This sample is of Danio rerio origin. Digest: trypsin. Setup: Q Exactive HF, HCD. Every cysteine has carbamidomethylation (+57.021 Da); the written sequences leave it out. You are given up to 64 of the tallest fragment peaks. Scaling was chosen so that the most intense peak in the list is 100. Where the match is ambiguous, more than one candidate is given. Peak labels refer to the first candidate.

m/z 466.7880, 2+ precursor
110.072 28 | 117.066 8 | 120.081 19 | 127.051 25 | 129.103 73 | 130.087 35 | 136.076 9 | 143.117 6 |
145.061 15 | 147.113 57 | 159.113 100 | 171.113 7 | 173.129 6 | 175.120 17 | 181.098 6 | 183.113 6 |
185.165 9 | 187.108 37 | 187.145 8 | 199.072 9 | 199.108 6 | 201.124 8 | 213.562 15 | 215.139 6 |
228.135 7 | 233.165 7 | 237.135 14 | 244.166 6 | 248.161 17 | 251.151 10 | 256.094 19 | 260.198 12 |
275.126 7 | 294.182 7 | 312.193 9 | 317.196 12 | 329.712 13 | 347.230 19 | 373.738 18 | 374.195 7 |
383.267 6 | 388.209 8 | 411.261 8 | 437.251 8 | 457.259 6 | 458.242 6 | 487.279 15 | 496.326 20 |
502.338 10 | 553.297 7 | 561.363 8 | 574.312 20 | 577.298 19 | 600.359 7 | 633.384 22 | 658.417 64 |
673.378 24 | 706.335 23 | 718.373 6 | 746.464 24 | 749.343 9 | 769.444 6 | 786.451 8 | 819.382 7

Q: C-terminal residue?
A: It is lysine (K).

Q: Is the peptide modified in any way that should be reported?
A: No reportable modification.

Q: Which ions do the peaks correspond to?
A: [(147.11, "y1"), (260.20, "y2"), (496.33, "y4"), (633.38, "y5"), (317.20, "y5++"), (746.46, "y6"), (373.74, "y6++"), (187.11, "b2"), (437.25, "b4"), (574.31, "b5"), (673.38, "b6"), (129.10, "y1-H2O"), (130.09, "y1-NH3"), (159.11, "a2"), (237.14, "internal HV"), (251.15, "internal LH"), (275.13, "internal HH"), (374.20, "internal HHV"), (388.21, "internal LHH"), (487.28, "internal VLHH"), (110.07, "Imm-H")]

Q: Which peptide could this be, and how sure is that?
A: SVLHHVIK
Certainty: very strong, 99%

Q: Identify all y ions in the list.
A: y1, y2, y4, y5 and y6.

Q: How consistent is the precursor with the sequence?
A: The mass error is +1.2 ppm, as the calculated m/z is 466.7874.